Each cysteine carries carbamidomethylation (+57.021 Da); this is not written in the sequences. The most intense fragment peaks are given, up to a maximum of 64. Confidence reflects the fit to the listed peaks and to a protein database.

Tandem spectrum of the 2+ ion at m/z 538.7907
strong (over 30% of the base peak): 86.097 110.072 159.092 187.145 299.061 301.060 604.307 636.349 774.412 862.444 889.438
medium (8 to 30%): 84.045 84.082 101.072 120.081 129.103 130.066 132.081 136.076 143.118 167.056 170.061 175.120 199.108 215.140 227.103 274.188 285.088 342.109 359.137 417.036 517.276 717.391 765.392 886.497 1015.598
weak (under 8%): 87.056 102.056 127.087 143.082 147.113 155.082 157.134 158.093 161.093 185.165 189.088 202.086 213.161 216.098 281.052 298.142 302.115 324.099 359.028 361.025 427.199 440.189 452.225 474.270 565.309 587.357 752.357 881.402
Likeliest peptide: TIPEAINYR (confidence 0.99)
Calculated mass: 1075.5662 Da
Backbone bonds with an ion: 6 of 8
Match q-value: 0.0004
Fragment ions:
* 175.120 = y1
* 452.225 = y3
* 565.309 = y4
* 636.349 = y5
* 765.392 = y6
* 862.444 = y7
* 215.140 = b2
* 158.093 = y1-17
* 187.145 = a2
* 298.142 = internal PEA
* 84.045 = immonium E-18
* 86.097 = immonium L/I
* 87.056 = immonium N
* 102.056 = immonium E
* 136.076 = immonium Y

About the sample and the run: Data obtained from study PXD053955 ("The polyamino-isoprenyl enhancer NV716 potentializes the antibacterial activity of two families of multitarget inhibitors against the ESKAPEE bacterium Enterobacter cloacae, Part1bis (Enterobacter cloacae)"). Taxon: Enterobacter cloacae. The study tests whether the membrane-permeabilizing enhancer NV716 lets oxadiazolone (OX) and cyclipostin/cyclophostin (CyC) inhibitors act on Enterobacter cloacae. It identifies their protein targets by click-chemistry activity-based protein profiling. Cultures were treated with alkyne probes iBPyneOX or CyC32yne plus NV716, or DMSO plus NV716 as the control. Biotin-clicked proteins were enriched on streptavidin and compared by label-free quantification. Recorded for this sample: strain: ATCC 23355; material: cell lysate; extract: streptavidin enrichment of click-labelled proteins. Cleaved with trypsin. The instrument used was Q Exactive Plus. Where isotope peaks gave a fragment's charge, it was converted to its singly charged m/z.